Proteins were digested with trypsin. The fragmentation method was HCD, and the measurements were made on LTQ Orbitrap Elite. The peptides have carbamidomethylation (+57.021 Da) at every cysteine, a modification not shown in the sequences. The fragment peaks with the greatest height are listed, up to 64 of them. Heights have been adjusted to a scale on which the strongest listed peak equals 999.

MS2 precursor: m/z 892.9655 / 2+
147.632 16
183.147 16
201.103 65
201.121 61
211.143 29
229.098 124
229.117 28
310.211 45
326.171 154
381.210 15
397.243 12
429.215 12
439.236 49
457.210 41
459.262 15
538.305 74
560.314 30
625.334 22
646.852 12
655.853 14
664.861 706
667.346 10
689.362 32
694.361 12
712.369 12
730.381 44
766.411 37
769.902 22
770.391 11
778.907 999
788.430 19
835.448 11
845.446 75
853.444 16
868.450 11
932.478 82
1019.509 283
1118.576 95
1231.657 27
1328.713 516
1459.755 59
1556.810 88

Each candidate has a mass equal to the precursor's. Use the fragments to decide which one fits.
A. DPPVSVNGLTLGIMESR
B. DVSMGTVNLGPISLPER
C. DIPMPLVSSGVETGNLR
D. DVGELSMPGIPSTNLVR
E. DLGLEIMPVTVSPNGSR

Choice C (DIPMPLVSSGVETGNLR). b and y ion matches: 1 for A, 1 for B, 22 for C, 1 for D and 4 for E.

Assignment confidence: almost certain
Marked peaks: y15++ (778.907), y13++ (664.861), y13+ (1328.713), y10+ (1019.509), b3+ (326.171), PM internal (229.098), y11+ (1118.576), y15+ (1556.810), y9+ (932.478), y8+ (845.446), PMPLV internal (538.305), PM-CO internal (201.103), a2+ (201.121), y14+ (1459.755), IPMP internal (439.236), PLV internal (310.211), y14++ (730.381), b4+ (457.210), b7+ (766.411), y6+ (689.362), y5+ (560.314), IP internal (211.143), b2+ (229.117), y12+ (1231.657), PMPLVS internal (625.334), y15-H2O++ (769.902), y7+ (788.430), b8+ (853.444), IP-CO internal (183.147), y4+ (459.262), y13-H2O++ (655.853), PLVS internal (397.243), a4+ (429.215), y15-NH3++ (770.391), y16++ (835.448), b6+ (667.346)